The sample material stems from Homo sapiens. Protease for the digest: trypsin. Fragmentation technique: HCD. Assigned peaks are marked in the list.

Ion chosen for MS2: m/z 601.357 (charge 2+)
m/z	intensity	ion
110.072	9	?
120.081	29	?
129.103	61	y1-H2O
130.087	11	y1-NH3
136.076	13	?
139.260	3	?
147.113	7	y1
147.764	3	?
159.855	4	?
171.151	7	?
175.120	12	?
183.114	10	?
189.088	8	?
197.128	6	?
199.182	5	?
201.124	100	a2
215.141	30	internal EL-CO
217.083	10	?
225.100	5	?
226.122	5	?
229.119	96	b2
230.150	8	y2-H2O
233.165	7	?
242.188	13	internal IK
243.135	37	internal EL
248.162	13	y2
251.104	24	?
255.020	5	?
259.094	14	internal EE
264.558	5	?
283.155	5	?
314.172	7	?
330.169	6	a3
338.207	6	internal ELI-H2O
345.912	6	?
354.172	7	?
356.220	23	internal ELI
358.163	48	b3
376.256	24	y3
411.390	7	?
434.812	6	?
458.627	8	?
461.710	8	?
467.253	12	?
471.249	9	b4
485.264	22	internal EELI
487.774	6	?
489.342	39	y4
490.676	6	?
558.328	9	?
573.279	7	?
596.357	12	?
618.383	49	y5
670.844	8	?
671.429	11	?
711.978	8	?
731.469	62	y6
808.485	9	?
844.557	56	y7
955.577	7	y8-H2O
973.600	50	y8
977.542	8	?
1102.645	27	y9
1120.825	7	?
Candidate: VEELIEIKTK (confident, 99%)
Calculated mass: 1200.6966 Da
Backbone bonds with an ion: 9 of 9
Protein's organism: Homo sapiens
Stretches of unproven order: none